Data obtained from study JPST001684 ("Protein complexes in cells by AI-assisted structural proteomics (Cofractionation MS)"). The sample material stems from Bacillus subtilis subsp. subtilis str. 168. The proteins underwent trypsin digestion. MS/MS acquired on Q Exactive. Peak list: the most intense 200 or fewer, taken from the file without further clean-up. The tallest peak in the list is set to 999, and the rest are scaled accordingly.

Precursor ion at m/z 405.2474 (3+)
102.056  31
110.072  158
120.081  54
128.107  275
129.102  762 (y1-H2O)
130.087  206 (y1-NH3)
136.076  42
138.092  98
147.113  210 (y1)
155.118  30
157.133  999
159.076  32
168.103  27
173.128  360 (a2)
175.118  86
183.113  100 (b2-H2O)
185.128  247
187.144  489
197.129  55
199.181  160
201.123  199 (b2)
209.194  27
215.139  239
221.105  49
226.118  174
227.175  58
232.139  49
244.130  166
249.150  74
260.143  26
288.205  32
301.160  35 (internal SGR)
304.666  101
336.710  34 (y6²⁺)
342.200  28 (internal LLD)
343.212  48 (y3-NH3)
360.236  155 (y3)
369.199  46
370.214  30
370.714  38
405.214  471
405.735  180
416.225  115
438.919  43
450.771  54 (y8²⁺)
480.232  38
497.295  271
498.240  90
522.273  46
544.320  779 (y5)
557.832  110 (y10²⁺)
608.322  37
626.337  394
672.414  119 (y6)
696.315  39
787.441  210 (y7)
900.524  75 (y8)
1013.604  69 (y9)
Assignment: VTLLDKPSGRK
Estimated confidence: 99%
PTMs: none; Chemical formula: C53H96N16O16; Monoisotopic mass: 1212.7190 Da; Cleavages seen: 8 of 10; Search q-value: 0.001; Taxon: Bacillus subtilis; Order not fixed by the main ion series: P7-S8, G9-R10